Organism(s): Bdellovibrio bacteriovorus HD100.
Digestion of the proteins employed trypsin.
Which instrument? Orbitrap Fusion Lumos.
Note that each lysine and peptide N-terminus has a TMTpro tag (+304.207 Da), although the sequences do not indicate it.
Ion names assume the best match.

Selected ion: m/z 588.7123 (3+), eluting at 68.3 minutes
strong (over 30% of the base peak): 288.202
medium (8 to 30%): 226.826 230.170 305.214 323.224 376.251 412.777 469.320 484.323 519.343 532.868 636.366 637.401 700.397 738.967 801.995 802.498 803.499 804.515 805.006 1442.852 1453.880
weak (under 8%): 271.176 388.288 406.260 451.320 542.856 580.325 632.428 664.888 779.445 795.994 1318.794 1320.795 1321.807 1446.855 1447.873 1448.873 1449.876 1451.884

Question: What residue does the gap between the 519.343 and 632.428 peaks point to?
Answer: Observed difference: 113.085. Matching residue: leucine or isoleucine (L/I). Residue mass: 113.084.

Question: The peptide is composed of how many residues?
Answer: It has 10 residues.

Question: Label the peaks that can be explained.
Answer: y_2 = 288.202, y_6 = 700.397, b_1 = 406.260, b_2 = 519.343, b_3 = 632.428, b_4 2+ = 532.868, b_8 2+ = 738.967, y_2-NH3 = 271.176, intact tag = 305.214

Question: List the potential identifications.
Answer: TLIKPISDLR
Conf.: 99%
Alternatives: n/a

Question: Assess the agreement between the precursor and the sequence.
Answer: Against the calculated m/z of 588.7128, the error is -0.9 ppm.

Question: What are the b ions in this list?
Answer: b1, b2, b3, b4 and b8.

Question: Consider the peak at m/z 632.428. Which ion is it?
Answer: m/z 632.428 represents b_3, namely the first 3 residues (TLI), charge 1+.